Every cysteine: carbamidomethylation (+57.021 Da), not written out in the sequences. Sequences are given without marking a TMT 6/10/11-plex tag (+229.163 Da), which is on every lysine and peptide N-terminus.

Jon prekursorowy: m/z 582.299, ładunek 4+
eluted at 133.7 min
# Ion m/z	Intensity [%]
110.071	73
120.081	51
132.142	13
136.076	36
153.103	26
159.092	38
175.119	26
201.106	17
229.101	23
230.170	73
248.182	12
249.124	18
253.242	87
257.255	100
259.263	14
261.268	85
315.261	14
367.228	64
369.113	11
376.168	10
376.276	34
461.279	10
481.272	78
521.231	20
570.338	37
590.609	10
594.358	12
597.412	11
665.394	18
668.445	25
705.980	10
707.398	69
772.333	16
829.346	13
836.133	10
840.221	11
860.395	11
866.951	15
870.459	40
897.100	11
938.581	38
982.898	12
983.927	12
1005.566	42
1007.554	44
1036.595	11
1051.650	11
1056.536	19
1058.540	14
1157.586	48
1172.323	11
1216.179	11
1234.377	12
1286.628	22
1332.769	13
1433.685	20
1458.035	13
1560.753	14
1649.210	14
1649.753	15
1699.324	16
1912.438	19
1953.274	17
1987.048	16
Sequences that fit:
1. HNIAPMFETWYHGQLPR | very high, 99%
Mods: only the fixed ones | Chemical formula: C105[13C]4H157N28[15N]O26S | Protein: SHC-transforming protein 1 (MGAL_10B042764, A0A8B6H488) | Protein positions: 93-109
Interpreted peaks: 110.071 imm(H); 120.081 imm(F); 136.076 imm(Y); 159.092 imm(W); 175.119 y(1)+; 230.170 intact tag; 367.228 b(1)+; 376.168 internal-PMF; 481.272 b(2)+; 570.338 y(5)+; 594.358 b(3)+; 665.394 b(4)+; 707.398 y(6)+; 870.459 y(7)+; 1056.536 y(8)+; 1157.586 y(9)+; 1286.628 y(10)+; 1433.685 y(11)+

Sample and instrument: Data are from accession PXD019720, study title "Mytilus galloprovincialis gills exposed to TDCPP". Sampled organism(s): Mytilus galloprovincialis. Experimental condition: run type: fraction series; material: gills; mixed conditions: control, solvent control (acetone) and TDCPP 10 µg/L at 7 and 28 days; extract: high pH reversed-phase peptide fraction; fraction: fraction 7. Cleavage enzyme: trypsin. Instrument: LTQ Orbitrap Elite.